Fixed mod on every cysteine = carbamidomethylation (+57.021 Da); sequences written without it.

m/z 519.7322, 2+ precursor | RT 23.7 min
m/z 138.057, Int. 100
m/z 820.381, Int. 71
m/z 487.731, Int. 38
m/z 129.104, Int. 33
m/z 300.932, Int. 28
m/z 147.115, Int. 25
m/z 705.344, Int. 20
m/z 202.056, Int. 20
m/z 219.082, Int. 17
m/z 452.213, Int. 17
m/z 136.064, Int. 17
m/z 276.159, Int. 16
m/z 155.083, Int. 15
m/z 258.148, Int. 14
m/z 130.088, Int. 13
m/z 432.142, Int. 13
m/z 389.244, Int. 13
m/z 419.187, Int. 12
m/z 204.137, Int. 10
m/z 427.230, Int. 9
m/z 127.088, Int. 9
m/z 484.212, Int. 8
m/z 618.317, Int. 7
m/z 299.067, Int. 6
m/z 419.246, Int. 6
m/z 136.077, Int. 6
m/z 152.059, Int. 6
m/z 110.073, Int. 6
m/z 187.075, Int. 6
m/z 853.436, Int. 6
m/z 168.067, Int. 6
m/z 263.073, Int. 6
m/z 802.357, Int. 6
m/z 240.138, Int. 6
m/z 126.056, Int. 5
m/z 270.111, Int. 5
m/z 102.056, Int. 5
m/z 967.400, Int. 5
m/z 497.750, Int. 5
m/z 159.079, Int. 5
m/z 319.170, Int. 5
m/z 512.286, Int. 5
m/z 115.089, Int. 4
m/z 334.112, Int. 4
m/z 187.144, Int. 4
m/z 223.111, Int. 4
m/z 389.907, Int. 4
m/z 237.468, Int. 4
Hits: {"AM[Oxidation]DSNDIEK": "secure"}
Modifications: oxidation on M2 | Formula: C40H67N11O19S | Calculated monoisotopic mass: 1037.4335 Da | Mass error: +15.7 ppm | Intensity explained: 51% | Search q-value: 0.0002 | Protein: Large ribosomal subunit assembly factor BipA (typA, A0A2R8A0V0) | Stretches of unproven order: N5-D6
Assignments: imm. E 102.06, y1-H2O+ 129.10, y1-NH3+ 130.09, y1+ 147.12, b2-CH4SO+ 155.08, b2+ 219.08, y2-H2O+ 258.15, b3-CH4SO+ 270.11, y2+ 276.16, b3+ 334.11, y3+ 389.24, DSND internal 432.14, y8-CH4SO++ 452.21, y8++ 484.21, precursor-CH4SO++ 487.73, y5+ 618.32, y6+ 705.34, y7+ 820.38

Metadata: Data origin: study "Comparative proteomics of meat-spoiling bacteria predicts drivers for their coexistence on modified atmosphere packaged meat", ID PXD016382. For digestion, trypsin was used. The instrument was Q Exactive HF-X, and the fragmentation method was HCD.